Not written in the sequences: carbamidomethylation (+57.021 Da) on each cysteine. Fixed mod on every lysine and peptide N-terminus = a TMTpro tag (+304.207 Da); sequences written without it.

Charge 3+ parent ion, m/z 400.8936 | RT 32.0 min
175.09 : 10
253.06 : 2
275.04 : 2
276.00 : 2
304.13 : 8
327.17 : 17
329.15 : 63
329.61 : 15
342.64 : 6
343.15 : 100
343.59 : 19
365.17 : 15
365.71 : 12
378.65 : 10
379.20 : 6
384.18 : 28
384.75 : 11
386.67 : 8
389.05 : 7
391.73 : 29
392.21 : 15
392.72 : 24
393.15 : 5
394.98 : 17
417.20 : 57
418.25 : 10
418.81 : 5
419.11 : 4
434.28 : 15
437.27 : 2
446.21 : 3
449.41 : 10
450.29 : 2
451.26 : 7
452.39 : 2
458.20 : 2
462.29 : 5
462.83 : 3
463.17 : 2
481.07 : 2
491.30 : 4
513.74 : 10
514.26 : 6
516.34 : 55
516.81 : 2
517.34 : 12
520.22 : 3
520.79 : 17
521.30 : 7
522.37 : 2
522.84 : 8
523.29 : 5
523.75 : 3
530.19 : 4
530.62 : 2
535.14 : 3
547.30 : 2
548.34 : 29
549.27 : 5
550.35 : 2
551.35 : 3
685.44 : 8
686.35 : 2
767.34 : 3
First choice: EGGHVIER (high, 99%)
Mods: only the fixed ones; Molecular formula: C45[13C]7H86N14[15N]2O16; Monoisotopic mass: 1199.6583 Da; Share of listed intensity explained: 47%; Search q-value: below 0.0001; Precursor neutral mass: 1199.659 Da; Residues whose order the peaks leave open: none
Matched peaks: {"175.09": "y1", "304.13": "y2", "327.17": "y5^2", "343.15": "b4^2", "394.98": "prec-H2O^3", "417.20": "y3", "418.25": "y3 M+1", "434.28": "b1", "449.41": "b6^2", "491.30": "b2", "513.74": "b7^2", "516.34": "y4", "548.34": "b3", "549.27": "b3 M+1", "685.44": "b4", "686.35": "b4 M+1", "767.34": "y7"}

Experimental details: The sample was sourced from Streptomyces formicae. Recorded for this sample: material: whole-cell biomass; medium: SFM agar; time: 5 days growth. Protein cleavage by trypsin. Spectra were recorded on Orbitrap Eclipse using CID fragmentation. The fragment scans are low resolution (about ±0.5 m/z).